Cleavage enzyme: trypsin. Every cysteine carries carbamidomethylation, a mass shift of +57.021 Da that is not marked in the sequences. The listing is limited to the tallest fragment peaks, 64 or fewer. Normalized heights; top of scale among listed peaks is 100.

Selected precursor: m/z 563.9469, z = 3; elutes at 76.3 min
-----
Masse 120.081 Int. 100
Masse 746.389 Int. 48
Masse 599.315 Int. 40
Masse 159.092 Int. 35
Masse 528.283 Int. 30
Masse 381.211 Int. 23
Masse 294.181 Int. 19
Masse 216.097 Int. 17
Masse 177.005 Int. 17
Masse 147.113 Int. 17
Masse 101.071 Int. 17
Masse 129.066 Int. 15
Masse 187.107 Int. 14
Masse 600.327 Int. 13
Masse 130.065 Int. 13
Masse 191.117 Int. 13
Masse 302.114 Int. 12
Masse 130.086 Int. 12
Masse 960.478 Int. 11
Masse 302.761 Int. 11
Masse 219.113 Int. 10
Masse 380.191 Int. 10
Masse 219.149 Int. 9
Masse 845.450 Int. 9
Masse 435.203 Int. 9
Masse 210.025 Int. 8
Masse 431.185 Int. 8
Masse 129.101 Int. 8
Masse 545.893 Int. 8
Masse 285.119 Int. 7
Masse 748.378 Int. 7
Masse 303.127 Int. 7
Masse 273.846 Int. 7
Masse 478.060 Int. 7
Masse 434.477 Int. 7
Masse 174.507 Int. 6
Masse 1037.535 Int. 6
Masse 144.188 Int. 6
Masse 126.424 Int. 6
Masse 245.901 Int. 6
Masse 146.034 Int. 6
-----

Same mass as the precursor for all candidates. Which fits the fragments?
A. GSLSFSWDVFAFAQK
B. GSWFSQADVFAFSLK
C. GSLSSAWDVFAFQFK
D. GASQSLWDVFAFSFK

Choose D, GASQSLWDVFAFSFK. Counting the matched b and y ions gives 1 for A, 1 for B, 2 for C and 11 for D.

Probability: 0.99
Matched peaks: y1 147.113, y2 294.181, y3 381.211, y4 528.283, y5 599.315, y6 746.389, y7 845.450, y8 960.478, b2 129.066, b3 216.097, b5 431.185, y1-H2O 129.101, y1-NH3 130.086, a2 101.071, int. FA-CO 191.117, int. FA 219.113, int. SQS-H2O 285.119, int. WD 302.114, int. SQS 303.127, imm(F) 120.081, imm(W) 159.092